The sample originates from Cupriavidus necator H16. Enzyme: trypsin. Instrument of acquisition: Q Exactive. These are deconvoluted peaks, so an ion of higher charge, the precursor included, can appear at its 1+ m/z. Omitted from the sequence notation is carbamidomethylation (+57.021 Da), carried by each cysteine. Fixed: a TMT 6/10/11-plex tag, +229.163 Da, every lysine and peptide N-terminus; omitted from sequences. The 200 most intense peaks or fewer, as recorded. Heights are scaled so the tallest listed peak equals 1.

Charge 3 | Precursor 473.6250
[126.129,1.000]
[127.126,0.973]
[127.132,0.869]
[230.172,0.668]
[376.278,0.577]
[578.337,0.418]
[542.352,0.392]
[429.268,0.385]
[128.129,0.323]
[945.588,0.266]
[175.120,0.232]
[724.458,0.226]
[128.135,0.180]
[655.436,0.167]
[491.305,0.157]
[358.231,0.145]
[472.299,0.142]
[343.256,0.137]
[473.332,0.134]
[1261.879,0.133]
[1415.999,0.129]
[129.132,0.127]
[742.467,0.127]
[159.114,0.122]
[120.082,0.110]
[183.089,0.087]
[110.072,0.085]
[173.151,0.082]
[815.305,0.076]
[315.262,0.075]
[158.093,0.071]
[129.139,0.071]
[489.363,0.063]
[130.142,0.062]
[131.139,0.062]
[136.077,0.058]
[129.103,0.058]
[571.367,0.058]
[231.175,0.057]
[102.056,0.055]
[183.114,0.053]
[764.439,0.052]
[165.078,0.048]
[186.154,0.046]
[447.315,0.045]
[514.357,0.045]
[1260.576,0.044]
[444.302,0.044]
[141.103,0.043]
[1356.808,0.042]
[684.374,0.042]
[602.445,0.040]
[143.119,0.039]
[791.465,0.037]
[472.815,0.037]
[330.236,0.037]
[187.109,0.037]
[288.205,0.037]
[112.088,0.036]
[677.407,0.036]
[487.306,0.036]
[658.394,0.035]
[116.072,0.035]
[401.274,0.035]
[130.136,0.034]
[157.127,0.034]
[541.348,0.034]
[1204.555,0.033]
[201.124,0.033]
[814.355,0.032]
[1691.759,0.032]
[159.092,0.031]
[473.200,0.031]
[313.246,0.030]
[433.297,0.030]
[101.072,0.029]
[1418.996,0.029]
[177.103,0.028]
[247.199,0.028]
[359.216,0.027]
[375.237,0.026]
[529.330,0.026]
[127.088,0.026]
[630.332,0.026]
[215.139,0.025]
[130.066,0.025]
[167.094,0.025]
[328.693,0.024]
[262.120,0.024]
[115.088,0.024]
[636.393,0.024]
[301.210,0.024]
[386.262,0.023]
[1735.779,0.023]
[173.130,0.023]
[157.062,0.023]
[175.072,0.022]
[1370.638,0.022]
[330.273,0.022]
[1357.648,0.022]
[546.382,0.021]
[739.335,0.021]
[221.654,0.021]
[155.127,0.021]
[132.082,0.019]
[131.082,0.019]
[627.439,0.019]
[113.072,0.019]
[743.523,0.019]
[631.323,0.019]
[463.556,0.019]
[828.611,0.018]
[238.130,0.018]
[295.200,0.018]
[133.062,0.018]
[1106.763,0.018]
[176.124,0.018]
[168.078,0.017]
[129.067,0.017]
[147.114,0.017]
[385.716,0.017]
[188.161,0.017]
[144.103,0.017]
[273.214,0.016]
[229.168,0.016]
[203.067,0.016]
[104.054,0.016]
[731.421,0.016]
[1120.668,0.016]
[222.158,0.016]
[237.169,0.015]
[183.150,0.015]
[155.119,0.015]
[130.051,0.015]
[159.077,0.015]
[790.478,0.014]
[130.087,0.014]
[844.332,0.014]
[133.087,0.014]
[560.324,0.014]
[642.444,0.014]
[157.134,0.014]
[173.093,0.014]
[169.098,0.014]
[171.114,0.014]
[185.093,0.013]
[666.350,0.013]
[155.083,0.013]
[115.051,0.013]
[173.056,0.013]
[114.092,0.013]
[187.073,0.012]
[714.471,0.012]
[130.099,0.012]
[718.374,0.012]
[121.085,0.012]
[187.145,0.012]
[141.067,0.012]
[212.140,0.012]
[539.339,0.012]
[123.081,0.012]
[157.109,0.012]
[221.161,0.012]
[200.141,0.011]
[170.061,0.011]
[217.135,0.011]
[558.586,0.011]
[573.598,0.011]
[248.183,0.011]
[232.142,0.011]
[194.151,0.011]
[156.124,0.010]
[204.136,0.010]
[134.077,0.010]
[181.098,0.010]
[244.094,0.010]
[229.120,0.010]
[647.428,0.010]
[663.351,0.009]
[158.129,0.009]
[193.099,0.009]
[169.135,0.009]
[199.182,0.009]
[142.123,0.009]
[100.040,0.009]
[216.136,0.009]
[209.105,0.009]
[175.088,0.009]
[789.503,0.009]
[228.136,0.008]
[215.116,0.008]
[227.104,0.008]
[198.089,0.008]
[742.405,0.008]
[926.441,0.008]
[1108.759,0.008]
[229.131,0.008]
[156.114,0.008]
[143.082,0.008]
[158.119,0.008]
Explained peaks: 376.278 = y1 +K; 491.305 = y2 +D; 578.337 = y3 +S; 677.407 = y4 +V; 764.439 = y5 +S; 358.231 = b1 +Q; 429.268 = b2 +A; 542.352 = b3 +L; 655.436 = b4 +L; 742.467 = b5 +S; 560.324 = y3-H2O; 724.458 = b5-H2O; 330.236 = a1; 401.274 = a2; 514.357 = a3; 627.439 = a4; 714.471 = a5; 101.072 = immonium Q; 230.172 = whole tag; 126.129 = reporter ion; 127.126 = reporter ion; 127.132 = reporter ion; 128.129 = reporter ion; 128.135 = reporter ion; 129.132 = reporter ion; 129.139 = reporter ion; 130.136 = reporter ion; 130.142 = reporter ion; 131.139 = reporter ion; 231.175 = whole tag 13C
Top hit: QALLSVSDK
Reliability: very strong
Modified residues: only the fixed ones
Mass error: -1.0 ppm
Bond coverage: 8 of 8
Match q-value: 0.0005
Protein match: Bifunctional purine biosynthesis protein PurH (purH, Q0KEC0)
Position in protein: 4-12
Order not shown by the fragments: none